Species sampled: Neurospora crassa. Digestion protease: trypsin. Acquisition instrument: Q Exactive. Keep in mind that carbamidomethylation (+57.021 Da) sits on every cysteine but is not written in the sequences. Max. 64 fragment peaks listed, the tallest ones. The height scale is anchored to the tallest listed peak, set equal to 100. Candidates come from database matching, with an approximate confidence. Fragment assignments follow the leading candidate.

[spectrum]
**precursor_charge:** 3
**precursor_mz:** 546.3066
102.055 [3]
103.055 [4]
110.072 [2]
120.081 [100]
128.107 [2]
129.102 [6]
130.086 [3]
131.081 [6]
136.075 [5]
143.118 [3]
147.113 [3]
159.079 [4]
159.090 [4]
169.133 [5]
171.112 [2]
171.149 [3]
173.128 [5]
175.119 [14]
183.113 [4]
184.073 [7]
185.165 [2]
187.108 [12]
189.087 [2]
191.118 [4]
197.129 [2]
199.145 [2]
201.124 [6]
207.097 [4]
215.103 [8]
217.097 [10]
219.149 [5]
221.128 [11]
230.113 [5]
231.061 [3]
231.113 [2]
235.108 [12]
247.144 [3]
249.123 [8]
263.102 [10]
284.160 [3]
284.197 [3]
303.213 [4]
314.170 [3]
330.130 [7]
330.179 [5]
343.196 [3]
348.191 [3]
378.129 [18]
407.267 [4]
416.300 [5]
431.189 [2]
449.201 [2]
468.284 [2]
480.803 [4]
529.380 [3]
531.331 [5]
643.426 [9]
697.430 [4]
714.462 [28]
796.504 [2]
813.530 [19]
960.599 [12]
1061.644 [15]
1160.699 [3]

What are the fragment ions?
175.12 [y(1)], 303.21 [y(2)], 416.30 [y(3)], 529.38 [y(4)], 643.43 [y(5)], 714.46 [y(6)], 813.53 [y(7)], 407.27 [y(7)(2+)], 960.60 [y(8)], 480.80 [y(8)(2+)], 1061.64 [y(9)], 531.33 [y(9)(2+)], 263.10 [b(2)], 378.13 [b(3)], 697.43 [y(6)-NH3], 796.50 [y(7)-NH3], 235.11 [a(2)], 143.12 [int VA-CO], 171.11 [int VA], 171.15 [int VV-CO], 173.13 [int VT-CO], 183.11 [int VT-H2O], 187.11 [int DV-CO], 199.15 [int VV], 201.12 [int VT], 215.10 [int DV], 219.15 [int FV-CO], 221.13 [int TF-CO], 231.06 [int DD], 231.11 [int TF-H2O], 247.14 [int FV], 249.12 [int TF], 314.17 [int DVV], 330.13 [int DDV], 330.18 [int VTF-H2O], 348.19 [int VTF], 120.08 [immonium F]

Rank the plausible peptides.
FDDVVTFVANIIKR (confidence 0.99)

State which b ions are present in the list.
b2 and b3.